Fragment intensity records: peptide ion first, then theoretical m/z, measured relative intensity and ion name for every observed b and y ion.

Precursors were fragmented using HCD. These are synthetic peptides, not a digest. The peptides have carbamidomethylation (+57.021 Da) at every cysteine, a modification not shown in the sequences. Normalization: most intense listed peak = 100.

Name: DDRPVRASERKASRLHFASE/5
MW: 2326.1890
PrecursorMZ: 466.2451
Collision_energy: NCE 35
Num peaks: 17
148.060 100 y1
231.061 1 b2
235.092 32 y2
247.133 1 b6+++
370.196 10 b6++
387.162 4 b3
394.871 8 b10+++
430.225 2 y7++
437.569 3 b11+++
461.248 4 b12+++
484.215 1 b4
542.292 13 b14+++
573.307 1 y10++
579.987 4 b15+++
625.673 7 b16+++
651.357 2 y11++
674.696 2 b17+++

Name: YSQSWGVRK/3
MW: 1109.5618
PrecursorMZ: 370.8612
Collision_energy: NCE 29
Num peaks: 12
147.113 25 y1
230.156 4 y4++
251.103 8 b2
303.214 13 y2
323.195 2 y5++
366.711 17 y6++
402.282 12 y3
430.741 4 y7++
459.304 92 y4
474.257 26 y8++
645.383 42 y5
732.415 100 y6

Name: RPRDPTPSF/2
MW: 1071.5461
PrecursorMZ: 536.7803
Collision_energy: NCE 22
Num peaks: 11
166.086 7 y1
253.118 2 y2
254.161 8 b2
350.171 27 y3
362.198 6 b6++
410.262 3 b3
454.241 6 b8++
525.289 100 b4
548.271 81 y5
819.400 6 y7
916.452 8 y8

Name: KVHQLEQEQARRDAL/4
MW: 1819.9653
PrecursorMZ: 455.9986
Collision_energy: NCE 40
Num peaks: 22
132.102 12 y1
183.118 27 b3++
203.139 3 y2
228.171 3 b2
247.148 8 b4++
303.690 2 b5++
351.206 5 y6++
365.230 29 b3
368.211 2 b6++
415.236 28 y7++
474.267 8 y4
479.757 25 y8++
493.288 8 b4
496.762 2 b8++
531.941 19 y13+++
543.786 75 y9++
564.964 2 y14+++
608.307 100 y10++
664.849 45 y11++
728.879 31 y12++
735.415 2 b6
797.408 2 y13++

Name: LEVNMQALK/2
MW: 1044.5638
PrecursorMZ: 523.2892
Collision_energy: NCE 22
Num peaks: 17
147.113 9 y1
243.134 100 b2
260.197 4 y2
331.234 6 y3
342.202 10 b3
352.692 1 y6++
402.226 8 y7++
456.245 2 b4
459.293 6 y4
466.747 2 y8++
587.286 2 b5
590.333 7 y5
704.376 29 y6
715.344 2 b6
803.444 80 y7
899.466 2 b8
932.487 12 y8

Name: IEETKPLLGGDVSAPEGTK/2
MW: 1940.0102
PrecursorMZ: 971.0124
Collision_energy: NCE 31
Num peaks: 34
147.113 4 y1
243.134 35 b2
248.160 3 y2
305.182 14 y3
372.177 26 b3
434.225 2 y4
473.224 29 b4
531.277 61 y5
601.319 11 b5
602.314 14 y6
670.856 8 y14++
689.346 13 y7
698.372 4 b6
734.904 11 y15++
785.428 8 y16++
788.415 12 y8
811.456 8 b7
849.949 6 y17++
903.442 2 y9
914.470 4 y18++
924.540 9 b8
960.463 8 y10
981.562 2 b9
1017.485 35 y11
1038.583 1 b10
1130.569 12 y12
1153.610 3 b11
1243.653 5 y13
1252.678 3 b12
1339.710 3 b13
1340.706 100 y14
1410.747 7 b14
1468.801 4 y15
1698.891 2 y17

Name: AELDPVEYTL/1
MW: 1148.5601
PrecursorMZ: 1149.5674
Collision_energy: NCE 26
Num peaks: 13
201.087 9 b2
233.150 3 y2
314.171 3 b3
429.198 20 b4
525.255 5 y4
526.251 20 b5
625.319 51 b6
721.377 97 y6
754.362 88 b7
836.404 12 y7
917.425 100 b8
949.488 5 y8
1018.473 45 b9

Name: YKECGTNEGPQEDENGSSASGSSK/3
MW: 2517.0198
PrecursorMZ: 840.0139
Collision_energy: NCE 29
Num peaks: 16
234.145 19 y2
292.166 25 b2
378.198 23 y4
465.230 54 y5
623.299 35 y7
632.767 24 b11++
710.332 48 y8
740.313 83 y15++
767.353 100 y9
768.824 58 y16++
853.351 26 b7
881.396 67 y10
982.393 38 b8
1039.415 75 b9
1125.465 58 y12
1254.508 40 y13